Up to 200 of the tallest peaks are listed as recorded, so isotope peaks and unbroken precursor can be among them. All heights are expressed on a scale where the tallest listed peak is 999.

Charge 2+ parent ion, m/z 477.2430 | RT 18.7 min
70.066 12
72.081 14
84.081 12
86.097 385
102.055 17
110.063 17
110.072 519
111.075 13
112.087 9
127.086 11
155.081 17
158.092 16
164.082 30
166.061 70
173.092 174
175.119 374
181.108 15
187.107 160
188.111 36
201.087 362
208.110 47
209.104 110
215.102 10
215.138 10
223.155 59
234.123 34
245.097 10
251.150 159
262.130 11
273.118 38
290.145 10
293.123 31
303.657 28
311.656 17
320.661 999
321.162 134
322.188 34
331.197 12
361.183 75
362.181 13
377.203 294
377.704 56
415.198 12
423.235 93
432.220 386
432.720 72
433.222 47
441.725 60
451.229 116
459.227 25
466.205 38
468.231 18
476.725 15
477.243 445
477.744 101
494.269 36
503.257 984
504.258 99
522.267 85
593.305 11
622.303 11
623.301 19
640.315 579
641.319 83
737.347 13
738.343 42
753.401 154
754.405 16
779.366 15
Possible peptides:
- AEIHAAADR, 99%
Formula: C39H64N14O14
Mass error: -1.3 ppm
Share of listed intensity explained: 90%
Cleavages seen: 8 of 8
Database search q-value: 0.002
From protein: Uncharacterized protein (WK57_22430, A0A105NE31)
Location: 42-50
Neutral mass: 952.471 Da
Peptide ends: one end was not made by the enzyme
Residues the ladder does not order: none
Peak annotations: imm L/I 86.097, imm E 102.055, imm H 110.072, imm H M+1 111.075, imm R-17 112.087, y1-17 158.092, a2 173.092, y1 175.119, HA-28 internal 181.108, b2 201.087, HA internal 209.104, IH-28 internal 223.155, IH internal 251.150, y2-17 273.118, y2 290.145, y6-18^2 311.656, y6^2 320.661, y6^2 M+1 321.162, IHA internal 322.188, y3 361.183, y7^2 377.203, y7^2 M+1 377.704, a4 423.235, y4 432.220, y4 M+1 433.222, y8^2 441.725, b4 451.229, precursor^2 477.243, precursor^2 M+1 477.744, a5 494.269, y5 503.257, y5 M+1 504.258, b5 522.267, b6 593.305, y6-18 622.303, y6 640.315, y6 M+1 641.319, y7 753.401, y7 M+1 754.405, b8 779.366

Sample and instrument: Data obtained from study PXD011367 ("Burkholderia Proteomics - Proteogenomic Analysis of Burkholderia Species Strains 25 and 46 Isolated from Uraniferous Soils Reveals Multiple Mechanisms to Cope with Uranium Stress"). Sample species: Burkholderia sp. H5.7(2011). Recorded for this sample: strain: SRS-46; genome: SAMN08567954; material: cells; treatment: untreated (no uranium); dose: 0 µM uranium; time: 1 day; medium: 4 M medium with 0.04% yeast extract. Digestion protease: trypsin. Spectrometer: Q Exactive.